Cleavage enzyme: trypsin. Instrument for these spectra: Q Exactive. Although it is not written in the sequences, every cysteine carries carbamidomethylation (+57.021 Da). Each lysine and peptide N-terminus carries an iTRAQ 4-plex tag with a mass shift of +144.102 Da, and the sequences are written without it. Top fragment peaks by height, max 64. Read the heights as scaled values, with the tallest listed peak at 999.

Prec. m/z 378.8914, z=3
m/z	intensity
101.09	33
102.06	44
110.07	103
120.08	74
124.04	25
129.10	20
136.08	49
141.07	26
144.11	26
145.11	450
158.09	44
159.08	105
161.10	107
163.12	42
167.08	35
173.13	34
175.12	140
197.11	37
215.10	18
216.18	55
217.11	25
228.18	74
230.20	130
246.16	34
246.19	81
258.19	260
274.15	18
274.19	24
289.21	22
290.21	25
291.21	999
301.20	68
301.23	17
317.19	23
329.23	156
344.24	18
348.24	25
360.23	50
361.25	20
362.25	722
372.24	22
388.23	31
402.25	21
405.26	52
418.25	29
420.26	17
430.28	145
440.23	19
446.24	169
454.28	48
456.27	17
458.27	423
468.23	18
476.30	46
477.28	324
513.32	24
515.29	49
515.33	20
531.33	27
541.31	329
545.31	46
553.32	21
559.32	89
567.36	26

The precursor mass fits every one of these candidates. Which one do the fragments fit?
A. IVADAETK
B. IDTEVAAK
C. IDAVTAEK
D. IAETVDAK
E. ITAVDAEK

D - IAETVDAK. b and y ions matched in the spectrum: 2 for A, 3 for B, 3 for C, 7 for D and 4 for E.

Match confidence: 99%
What each peak is: 102.06 is immonium E, 145.11 is whole tag, 215.10 is int(VD), 230.20 is a1+, 258.19 is b1+, 274.19 is y1-NH3+, 291.21 is y1+, 301.23 is a2+, 329.23 is b2+, 344.24 is y2-H2O+, 362.25 is y2+, 430.28 is a3+, 458.27 is b3+, 477.28 is y3+, 531.33 is a4+, 541.31 is b4-H2O+, 559.32 is b4+